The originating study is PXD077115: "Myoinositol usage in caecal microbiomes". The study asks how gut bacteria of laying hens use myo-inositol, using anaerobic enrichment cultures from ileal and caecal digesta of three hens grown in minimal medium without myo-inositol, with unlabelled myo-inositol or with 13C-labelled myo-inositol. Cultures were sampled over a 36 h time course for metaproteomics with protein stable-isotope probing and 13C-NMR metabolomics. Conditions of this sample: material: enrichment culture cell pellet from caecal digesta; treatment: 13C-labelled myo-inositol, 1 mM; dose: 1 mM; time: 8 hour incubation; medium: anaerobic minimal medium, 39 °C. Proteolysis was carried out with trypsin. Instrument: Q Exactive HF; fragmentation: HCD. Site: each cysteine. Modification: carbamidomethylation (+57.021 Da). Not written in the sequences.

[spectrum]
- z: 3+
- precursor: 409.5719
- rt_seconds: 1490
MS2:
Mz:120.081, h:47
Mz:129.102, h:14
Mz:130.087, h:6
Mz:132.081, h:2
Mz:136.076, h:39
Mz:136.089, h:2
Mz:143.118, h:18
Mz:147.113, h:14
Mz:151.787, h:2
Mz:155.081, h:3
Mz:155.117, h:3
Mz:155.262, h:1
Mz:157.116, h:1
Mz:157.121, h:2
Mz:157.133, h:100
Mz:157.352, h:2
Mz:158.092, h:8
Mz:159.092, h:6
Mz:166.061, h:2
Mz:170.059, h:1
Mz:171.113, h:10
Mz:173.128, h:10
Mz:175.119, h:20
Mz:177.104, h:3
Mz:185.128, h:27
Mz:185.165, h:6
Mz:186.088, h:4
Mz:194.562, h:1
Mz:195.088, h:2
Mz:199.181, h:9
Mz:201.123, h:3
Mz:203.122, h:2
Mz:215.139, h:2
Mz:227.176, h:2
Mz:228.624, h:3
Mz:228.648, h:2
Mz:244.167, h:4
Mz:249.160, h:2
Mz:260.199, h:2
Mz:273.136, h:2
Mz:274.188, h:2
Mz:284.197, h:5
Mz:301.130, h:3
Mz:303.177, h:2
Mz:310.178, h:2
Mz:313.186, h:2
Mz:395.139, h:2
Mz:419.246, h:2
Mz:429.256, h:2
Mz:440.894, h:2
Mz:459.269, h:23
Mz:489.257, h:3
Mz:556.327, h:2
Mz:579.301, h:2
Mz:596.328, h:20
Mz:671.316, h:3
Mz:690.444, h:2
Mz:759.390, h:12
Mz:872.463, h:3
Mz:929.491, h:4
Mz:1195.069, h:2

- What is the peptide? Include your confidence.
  {"ALIGLYHGQVR": 0.99}

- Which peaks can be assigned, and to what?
  a2	157.133
Y immonium	136.076
b2	185.128
y4	459.269
y5	596.328
y1	175.119
int(IG-CO)	143.118
y6	759.390
int(IG)	171.113
int(LI-CO)	199.181
y1-NH3	158.092
int(LIG)	284.197
y8	929.491
int(GQ)	186.088
int(YH)	301.130
y7	872.463
y2	274.188
y5-NH3	579.301
int(HG)	195.088
int(LI)	227.176
int(YH-CO)	273.136

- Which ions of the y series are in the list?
  y1, y2, y4, y5, y6, y7 and y8.

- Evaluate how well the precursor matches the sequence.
  The mass error is +0.6 ppm, as the calculated m/z is 409.5717.

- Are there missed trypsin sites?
  None were missed.

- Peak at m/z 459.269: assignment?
  m/z 459.269 is labelled y4, which refers to the last 4 residues (GQVR), charge 1+.